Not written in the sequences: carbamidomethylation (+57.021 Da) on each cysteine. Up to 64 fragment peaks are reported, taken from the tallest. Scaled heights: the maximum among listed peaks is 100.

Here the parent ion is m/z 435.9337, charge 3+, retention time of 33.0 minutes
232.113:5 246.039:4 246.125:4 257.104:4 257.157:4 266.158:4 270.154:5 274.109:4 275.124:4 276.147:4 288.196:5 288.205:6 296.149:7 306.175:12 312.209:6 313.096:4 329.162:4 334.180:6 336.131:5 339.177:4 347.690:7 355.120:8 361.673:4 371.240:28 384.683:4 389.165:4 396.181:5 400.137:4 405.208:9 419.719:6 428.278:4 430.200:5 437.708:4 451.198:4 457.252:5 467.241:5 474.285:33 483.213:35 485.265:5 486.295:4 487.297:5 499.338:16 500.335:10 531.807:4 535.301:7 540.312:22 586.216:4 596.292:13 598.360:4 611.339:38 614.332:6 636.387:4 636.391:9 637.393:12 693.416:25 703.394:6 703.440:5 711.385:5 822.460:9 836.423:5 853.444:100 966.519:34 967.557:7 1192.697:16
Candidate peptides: {"ILLLCGHKPVR": "99%"}
PTMs: only the fixed ones | Elemental formula: C59H104N18O13S | Calculated monoisotopic mass: 1304.7751 Da | From protein: Candidate esterase Carbohydrate esterase family 4 (Fjoh_3917, A5FCZ8) | Residues: 209-219 | Species: Flavobacterium johnsoniae | Order taken from the database: P9-R11
Fragment matches:
232.113 5 ?
246.039 4 ?
246.125 4 ?
257.104 4 ?
257.157 4 y2-NH3
266.158 4 ?
270.154 5 ?
274.109 4 ?
275.124 4 ?
276.147 4 ?
288.196 5 ?
288.205 6 ?
296.149 7 ?
306.175 12 ?
312.209 6 ?
313.096 4 ?
329.162 4 ?
334.180 6 ?
336.131 5 ?
339.177 4 ?
347.690 7 ?
355.120 8 int(CGH)
361.673 4 ?
371.240 28 y3
384.683 4 ?
389.165 4 ?
396.181 5 ?
400.137 4 ?
405.208 9 ?
419.719 6 ?
428.278 4 ?
430.200 5 ?
437.708 4 ?
451.198 4 ?
457.252 5 ?
467.241 5 ?
474.285 33 ?
483.213 35 int(CGHK)
485.265 5 ?
486.295 4 ?
487.297 5 ?
499.338 16 y4
500.335 10 ?
531.807 4 ?
535.301 7 ?
540.312 22 y9²⁺
586.216 4 ?
596.292 13 ?
598.360 4 ?
611.339 38 ?
614.332 6 ?
636.387 4 ?
636.391 9 y5
637.393 12 ?
693.416 25 y6
703.394 6 ?
703.440 5 ?
711.385 5 ?
822.460 9 ?
836.423 5 y7-NH3
853.444 100 y7
966.519 34 y8
967.557 7 ?
1192.697 16 y10

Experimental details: Sample: Flavobacterium johnsoniae. The proteins were cleaved with trypsin. Note that the instrument was timsTOF Pro.